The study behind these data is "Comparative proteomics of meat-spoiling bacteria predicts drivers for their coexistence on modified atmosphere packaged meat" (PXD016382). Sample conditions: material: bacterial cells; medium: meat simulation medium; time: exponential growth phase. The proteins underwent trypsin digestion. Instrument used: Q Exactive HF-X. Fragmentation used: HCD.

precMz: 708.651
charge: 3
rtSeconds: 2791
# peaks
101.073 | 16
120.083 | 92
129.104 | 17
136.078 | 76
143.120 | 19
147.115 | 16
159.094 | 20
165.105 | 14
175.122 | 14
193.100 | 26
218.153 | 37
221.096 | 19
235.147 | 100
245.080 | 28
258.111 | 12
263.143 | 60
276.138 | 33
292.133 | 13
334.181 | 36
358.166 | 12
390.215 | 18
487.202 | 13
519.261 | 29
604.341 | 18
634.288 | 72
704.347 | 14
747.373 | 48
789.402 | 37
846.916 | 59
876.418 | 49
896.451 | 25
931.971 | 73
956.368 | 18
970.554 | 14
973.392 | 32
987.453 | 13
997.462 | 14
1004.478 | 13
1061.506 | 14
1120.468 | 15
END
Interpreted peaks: y1 +R 175.12; y3 +TN 390.22; y4 +E 519.26; y5 +D 634.29; y6 +L 747.37; y7 +E 876.42; y8 +Q 1004.48; b2 +QY 292.13; b7 973.39; b7 2+ 487.20; b8 +F 1120.47; y8-NH3 987.45; b7-NH3 956.37; a1 101.07; internal DE 245.08; internal QE 258.11; internal FQ 276.14; internal ELD 358.17; Imm-F 120.08; Imm-Y 136.08; Imm-W 159.09
Best match: QYHNWDEFQELDETNR
Conf.: firm, 99%
PTMs: none
Formula: C92H126N26O33
Bonds covered: 9 of 15
Neutral mass: 2122.931 Da
Stretches of unproven order: Q1-Y2, H3-E7, T14-N15